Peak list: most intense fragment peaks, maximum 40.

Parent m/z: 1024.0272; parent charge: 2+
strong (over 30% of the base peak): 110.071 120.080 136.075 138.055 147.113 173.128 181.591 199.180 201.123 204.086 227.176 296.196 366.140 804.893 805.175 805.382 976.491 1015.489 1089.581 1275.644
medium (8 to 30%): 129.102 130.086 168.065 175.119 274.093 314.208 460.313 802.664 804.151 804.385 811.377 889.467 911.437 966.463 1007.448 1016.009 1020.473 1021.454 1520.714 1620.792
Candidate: LISLTDEN(deam)ALSGNEELTVK 0.95
Molecular formula: C87H147N21O35 | Theoretical neutral mass: 2046.0368 Da | Error: +1.5 ppm | Matched intensity: 30% | Bonds covered: 8 of 18 | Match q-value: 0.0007 | Protein match: Endoplasmin (HSP90B1, P14625) | Position in protein: 117-135 | Taxon: Homo sapiens | Precursor neutral mass: 2046.040 Da | Residues the ladder does not order: L4-E7, N8-A9, G12-E15, L16-V18
Peak annotations:
147.113 y1
460.313 y4
889.467 y8
976.491 y9
1089.581 y10
1275.644 y12
227.176 b2
314.208 b3
129.102 y1-H2O
130.086 y1-NH3
296.196 b3-H2O
199.180 a2

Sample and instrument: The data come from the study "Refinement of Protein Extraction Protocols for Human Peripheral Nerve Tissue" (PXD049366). This sample is of Homo sapiens origin. Sample conditions: material: sural nerve tissue, fresh frozen; extract: RIPA buffer then 8 M urea, Bullet Blender; dose: 10000 µg tissue. Proteins were cut into peptides with trypsin. Tandem mass spectra were obtained on Orbitrap Eclipse by means of HCD fragmentation.